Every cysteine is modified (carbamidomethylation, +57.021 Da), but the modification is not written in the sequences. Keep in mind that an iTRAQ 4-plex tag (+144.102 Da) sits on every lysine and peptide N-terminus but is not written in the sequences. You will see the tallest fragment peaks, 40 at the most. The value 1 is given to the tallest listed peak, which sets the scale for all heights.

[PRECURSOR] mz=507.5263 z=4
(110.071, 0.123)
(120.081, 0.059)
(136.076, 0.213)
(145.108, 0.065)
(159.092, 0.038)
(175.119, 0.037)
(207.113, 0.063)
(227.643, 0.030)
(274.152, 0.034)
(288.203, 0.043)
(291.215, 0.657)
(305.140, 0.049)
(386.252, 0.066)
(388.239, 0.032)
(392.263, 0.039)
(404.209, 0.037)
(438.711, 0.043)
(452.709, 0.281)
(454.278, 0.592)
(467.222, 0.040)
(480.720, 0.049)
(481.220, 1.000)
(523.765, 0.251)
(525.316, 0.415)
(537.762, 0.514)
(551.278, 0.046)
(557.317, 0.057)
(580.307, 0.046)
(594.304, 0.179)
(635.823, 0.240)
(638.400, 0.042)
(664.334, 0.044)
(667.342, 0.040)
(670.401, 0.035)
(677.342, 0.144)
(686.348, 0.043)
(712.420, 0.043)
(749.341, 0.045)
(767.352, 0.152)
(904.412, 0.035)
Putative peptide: CVFSEHGLLTTLAYK, very strong
PTMs: only the fixed ones
Elemental formula: C87[13C]6H147N21[15N]2O25S
Calculated mass: 2026.0801 Da
Precursor error: -2.0 ppm
Share of listed intensity explained: 81%
Cleavages seen: 12 of 14
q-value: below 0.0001
Organism: Mus musculus
Residues the ladder does not order: S4-E5
Peaks accounted for: {"immonium H": 110.07, "immonium F": 120.08, "immonium Y": 136.08, "intact tag": 145.11, "y2^2": 227.64, "y1": 291.22, "b1": 305.14, "b2": 404.21, "b6^2": 452.71, "y2": 454.28, "b7^2": 481.22, "y3": 525.32, "b8^2": 537.76, "b3": 551.28, "b9^2": 594.30, "b10-18^2": 635.82, "y4": 638.40, "b11-18^2": 686.35, "b5-18": 749.34, "b5": 767.35, "b6": 904.41}

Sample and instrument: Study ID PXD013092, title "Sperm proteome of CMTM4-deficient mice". The specimen is from Mus musculus. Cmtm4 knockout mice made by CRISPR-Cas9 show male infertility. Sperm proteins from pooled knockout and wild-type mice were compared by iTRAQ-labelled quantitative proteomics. Experimental condition: material: sperm; itraq mix: Cmtm4 knockout and wild type. Proteolytic enzyme: trypsin. Instrument of acquisition: Q Exactive.